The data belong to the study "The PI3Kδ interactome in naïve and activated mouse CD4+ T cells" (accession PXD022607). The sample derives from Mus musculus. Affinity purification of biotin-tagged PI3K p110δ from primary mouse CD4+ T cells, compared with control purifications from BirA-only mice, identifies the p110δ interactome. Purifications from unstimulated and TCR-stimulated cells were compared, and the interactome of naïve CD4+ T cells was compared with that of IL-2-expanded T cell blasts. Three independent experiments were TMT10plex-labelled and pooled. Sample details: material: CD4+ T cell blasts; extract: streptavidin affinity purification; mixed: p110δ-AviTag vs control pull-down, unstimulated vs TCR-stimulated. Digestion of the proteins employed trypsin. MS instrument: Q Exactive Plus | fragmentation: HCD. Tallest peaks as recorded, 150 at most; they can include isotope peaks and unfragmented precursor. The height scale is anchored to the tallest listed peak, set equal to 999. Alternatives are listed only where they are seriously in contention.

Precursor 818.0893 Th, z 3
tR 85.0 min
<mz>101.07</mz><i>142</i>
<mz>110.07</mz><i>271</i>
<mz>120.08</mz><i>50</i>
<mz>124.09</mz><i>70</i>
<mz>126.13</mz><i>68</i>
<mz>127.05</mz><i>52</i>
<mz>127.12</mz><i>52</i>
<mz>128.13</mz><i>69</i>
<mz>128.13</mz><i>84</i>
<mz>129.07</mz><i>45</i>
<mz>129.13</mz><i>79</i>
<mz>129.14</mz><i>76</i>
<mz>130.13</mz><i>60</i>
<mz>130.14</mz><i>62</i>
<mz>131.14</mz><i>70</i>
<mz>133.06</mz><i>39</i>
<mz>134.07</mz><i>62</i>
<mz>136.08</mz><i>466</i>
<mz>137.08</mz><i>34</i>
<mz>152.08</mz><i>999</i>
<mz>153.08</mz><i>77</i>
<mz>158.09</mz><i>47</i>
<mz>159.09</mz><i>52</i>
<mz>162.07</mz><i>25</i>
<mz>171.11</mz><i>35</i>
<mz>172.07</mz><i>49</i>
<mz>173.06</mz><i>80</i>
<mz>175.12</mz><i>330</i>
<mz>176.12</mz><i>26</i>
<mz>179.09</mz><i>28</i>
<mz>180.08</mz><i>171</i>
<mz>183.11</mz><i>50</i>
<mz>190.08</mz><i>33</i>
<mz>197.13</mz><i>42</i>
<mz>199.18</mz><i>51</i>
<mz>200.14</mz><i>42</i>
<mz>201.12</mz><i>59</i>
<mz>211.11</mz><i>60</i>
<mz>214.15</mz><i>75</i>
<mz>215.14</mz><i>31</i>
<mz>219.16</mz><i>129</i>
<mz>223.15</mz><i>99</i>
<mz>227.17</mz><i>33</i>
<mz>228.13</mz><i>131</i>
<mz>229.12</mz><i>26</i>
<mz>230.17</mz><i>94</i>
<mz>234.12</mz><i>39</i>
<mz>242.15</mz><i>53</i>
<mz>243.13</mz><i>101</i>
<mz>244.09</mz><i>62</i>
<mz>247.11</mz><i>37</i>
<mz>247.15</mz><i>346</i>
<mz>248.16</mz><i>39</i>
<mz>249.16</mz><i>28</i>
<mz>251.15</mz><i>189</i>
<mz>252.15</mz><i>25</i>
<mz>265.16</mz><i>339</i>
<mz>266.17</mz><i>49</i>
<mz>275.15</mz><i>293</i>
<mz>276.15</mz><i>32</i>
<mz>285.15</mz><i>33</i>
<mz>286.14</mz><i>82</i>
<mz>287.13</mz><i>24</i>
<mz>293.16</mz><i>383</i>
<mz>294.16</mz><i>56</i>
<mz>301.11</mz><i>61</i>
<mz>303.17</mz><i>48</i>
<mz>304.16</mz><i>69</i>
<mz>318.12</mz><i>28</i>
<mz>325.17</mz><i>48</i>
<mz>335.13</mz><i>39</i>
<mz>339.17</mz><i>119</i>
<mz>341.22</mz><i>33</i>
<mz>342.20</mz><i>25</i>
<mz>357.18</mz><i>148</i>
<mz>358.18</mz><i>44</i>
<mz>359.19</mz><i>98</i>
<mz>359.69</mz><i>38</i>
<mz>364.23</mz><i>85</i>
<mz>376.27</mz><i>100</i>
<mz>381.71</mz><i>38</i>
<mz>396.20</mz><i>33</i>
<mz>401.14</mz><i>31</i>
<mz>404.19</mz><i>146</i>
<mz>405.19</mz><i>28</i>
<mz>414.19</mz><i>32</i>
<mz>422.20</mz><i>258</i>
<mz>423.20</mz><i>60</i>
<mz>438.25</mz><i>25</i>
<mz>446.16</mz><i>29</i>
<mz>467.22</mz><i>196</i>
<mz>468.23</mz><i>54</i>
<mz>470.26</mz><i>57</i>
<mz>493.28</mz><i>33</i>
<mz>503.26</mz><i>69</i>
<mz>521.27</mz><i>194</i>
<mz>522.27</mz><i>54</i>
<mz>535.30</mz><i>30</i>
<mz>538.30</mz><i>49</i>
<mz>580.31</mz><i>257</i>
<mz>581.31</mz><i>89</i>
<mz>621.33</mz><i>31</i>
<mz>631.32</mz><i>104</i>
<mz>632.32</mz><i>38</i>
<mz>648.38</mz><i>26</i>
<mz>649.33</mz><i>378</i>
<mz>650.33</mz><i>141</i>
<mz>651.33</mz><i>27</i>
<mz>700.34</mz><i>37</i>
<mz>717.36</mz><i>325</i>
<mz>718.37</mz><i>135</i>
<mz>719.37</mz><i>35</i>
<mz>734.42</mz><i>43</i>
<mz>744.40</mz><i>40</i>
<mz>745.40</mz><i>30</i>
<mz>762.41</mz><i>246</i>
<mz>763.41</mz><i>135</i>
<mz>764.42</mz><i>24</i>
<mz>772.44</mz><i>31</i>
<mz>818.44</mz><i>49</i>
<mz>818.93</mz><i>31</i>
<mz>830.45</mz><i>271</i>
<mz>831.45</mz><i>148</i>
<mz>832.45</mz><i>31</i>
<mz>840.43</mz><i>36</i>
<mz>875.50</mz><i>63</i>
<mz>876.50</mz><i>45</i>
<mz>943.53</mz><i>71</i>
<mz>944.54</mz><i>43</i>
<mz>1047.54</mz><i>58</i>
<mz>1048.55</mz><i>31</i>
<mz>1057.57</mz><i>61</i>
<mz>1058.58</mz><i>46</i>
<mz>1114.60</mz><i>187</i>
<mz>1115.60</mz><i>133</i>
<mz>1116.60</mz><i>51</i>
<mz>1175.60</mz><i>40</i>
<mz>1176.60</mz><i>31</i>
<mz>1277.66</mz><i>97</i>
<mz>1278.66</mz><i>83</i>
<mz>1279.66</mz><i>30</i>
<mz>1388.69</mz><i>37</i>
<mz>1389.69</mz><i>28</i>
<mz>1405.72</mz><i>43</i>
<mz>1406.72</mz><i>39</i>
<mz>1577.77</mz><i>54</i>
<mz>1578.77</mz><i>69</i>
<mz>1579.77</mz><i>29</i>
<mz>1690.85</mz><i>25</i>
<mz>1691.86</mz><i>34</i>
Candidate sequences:
1. [Acetyl]-HIEVQILGDQYGNILHLYER [near certain]
Monoisotopic mass: 2451.2547 Da; Matched intensity: 87%; Bond coverage: 18 of 19; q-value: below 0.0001; Neutral mass: 2451.246 Da; Stretches of unproven order: G8-D9
Peak annotations:
152.08 a1
136.08 Imm-Y
293.16 b2
649.33 b5
265.16 a2
175.12 y1
717.36 y5
275.15 b2-H2O
110.07 Imm-H
830.45 y6
422.20 b3
580.31 y4
762.41 b6
467.22 y3
521.27 b4
251.15 internal LH
1114.60 y9
180.08 b1
357.18 internal EVQ
831.45 y6 13C
404.19 b3-H2O
101.07 Imm-Q
650.33 b5 13C
718.37 y5 13C
763.41 b6 13C
1115.60 y9 13C
228.13 internal VQ
339.17 internal EVQ-H2O
631.32 b5-H2O
243.13 internal IE
223.15 internal LH-CO
359.19 y5++
1277.66 y10
581.31 y4 13C
364.23 internal ILH
128.13 reporter ion
1278.66 y10 13C
286.14 internal LGD
173.06 internal GD
129.13 reporter ion
153.08 a1 13C
129.14 reporter ion
214.15 internal QI-CO
943.53 y7
131.14 reporter ion
304.16 y2
128.13 reporter ion
503.26 b4-H2O
1578.77 y13 13C
126.13 reporter ion
875.50 b7
244.09 internal DQ
130.14 reporter ion
1057.57 y8
301.11 internal GDQ
423.20 b3 13C
130.13 reporter ion
211.11 internal EV-H2O
201.12 internal EV-CO
1047.54 b9
470.26 internal IEVQ
294.16 b2 13C
522.27 b4 13C
468.23 y3 13C
1577.77 y13
242.15 internal QI
127.12 reporter ion
1116.60 y9 13C2
199.18 internal IL-CO
266.17 a2 13C
172.07 internal GN
325.17 b5++
158.09 y1-NH3
1058.58 y8 13C
876.50 b7 13C
358.18 internal EVQ 13C
944.54 y7 13C
734.42 a6
1405.72 y11
200.14 internal VQ-CO
1175.60 b10
744.40 b6-H2O
335.13 internal YGN
1406.72 y11 13C
381.71 b6++
359.69 y5++ 13C
632.32 b5-H2O 13C
1388.69 y11-NH3
700.34 y5-NH3
171.11 internal LG
719.37 y5 13C2
1691.86 y14 13C
137.08 Imm-Y 13C
227.17 internal IL
493.28 a4
341.22 internal VQI
285.15 internal GNI
276.15 b2-H2O 13C
1176.60 b10 13C
832.45 y6 13C2
215.14 internal IE-CO
1048.55 b9 13C
621.33 a5
1279.66 y10 13C2
745.40 b6-H2O 13C
1579.77 y13 13C2
405.19 b3-H2O 13C
1389.69 y11-NH3 13C
651.33 b5 13C2
229.12 internal EV
176.12 y1 13C
252.15 internal LH 13C
342.20 internal IEV
438.25 b7++
1690.85 y14
287.13 y2-NH3
764.42 b6 13C2